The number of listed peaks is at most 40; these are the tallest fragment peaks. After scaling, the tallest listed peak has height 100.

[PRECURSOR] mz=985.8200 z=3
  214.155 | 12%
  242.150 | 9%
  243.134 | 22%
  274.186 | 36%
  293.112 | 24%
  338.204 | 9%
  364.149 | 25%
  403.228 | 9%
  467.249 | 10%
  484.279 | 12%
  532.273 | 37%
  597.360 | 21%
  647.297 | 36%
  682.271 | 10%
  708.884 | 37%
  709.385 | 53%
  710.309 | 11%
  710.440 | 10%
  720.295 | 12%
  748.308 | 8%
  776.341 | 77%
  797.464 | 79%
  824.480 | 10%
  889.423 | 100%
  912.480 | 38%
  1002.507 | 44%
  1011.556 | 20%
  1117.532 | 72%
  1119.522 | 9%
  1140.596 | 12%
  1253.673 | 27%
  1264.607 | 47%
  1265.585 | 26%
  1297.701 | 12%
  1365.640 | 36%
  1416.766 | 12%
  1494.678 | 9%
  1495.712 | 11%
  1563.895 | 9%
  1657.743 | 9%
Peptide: QILEILNSTGVEYETFDILEDEEVR as its M+1 isotope - probable, 85% / QILEILN(+0.98)STGVEYETFDILEDEEVR - unlikely, 5%
The extra dalton could be deamidation or an isotope peak.
Modified residues: none | Chemical formula: C130H204N30O48 | Calculated monoisotopic mass: 2953.4444 Da | Backbone bonds with an ion: 17 of 24 | Protein: Glutaredoxin-3 (GLRX3, O76003) | Taxon: Homo sapiens
Ions assigned for the leading candidate:
mz,ion
274.186,y2 +VR
403.228,y3 +E
532.273,y4 +E
647.297,y5 +D
776.341,y6 +E
889.423,y7 +L
1002.507,y8 +I
1117.532,y9 +D
1264.607,y10 +F
1365.640,y11 +T
1494.678,y12 +E
1657.743,y13 +Y
242.150,b2 +QI
484.279,b4 +LE
597.360,b5 +I
710.440,b6 +L
824.480,b7 +N
1297.701,b12
338.204,b3-NH3
467.249,b4-NH3
214.155,a2
243.134,internal-LE
293.112,internal-EY
364.149,internal-TFD

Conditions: The sample was prepared from Homo sapiens. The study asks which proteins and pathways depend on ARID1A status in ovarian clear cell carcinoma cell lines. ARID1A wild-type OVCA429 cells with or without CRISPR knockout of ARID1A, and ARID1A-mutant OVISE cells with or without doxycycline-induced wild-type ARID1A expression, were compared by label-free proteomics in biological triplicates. The sample: material: cultured cells; medium: RPMI 1640 with 10% fetal calf serum. The digesting enzyme was trypsin. Fragmented by HCD.